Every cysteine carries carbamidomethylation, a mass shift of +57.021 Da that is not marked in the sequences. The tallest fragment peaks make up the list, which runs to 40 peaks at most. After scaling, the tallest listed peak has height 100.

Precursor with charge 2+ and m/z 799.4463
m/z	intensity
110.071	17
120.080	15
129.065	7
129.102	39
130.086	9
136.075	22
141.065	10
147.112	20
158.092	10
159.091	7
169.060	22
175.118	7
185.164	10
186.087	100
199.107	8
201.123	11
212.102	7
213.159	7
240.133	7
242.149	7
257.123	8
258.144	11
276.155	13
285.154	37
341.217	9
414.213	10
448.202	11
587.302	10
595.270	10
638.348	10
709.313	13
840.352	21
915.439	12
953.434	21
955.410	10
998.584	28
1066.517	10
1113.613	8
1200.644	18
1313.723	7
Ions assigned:
- 186.09: b2
- 129.10: y1-H2O
- 285.15: b3
- 998.58: y9
- 169.06: b2-NH3
- 147.11: y1
- 1200.64: y11
- 276.16: y2
- 201.12: internal LS
- 258.14: y2-H2O
- 158.09: a2
- 185.16: internal VL-CO
- 130.09: y1-NH3
- 341.22: internal QVL
- 199.11: internal PT
- 1113.61: y10
- 242.15: internal LQ
- 1313.72: y12
- 213.16: internal VL
Proposed peptide: GQVLSDPTVLQIAEK, 0.99
Mods: none | Error: +3.6 ppm | Share of listed intensity explained: 60% | Bonds covered: 7 of 14 | Source protein: Zgc:110366 (zgc:110366, A0A671XQB3) | Position in protein: 214-228 | Taxon: Sparus aurata | Observed mass: 1596.878 Da | Residues whose order the peaks leave open: G1-Q2, P7-A13
Looks chimeric with: ANANCLLMNFGDEK, 2+, precursor 798.86. Ions: b3 257.12, y4 448.20, y5 595.27, y6 709.31, y7 840.35, y8 953.43, y9 1066.52

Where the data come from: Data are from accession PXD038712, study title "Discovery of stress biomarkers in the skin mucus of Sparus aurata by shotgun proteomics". The biological material was derived from Sparus aurata. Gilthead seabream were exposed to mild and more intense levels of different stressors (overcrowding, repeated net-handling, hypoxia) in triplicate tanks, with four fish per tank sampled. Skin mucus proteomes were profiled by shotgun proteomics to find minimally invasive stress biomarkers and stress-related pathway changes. Conditions of this sample: material: skin mucus; treatment: hypoxia. Proteolysis was carried out with trypsin. MS/MS acquired on Q Exactive.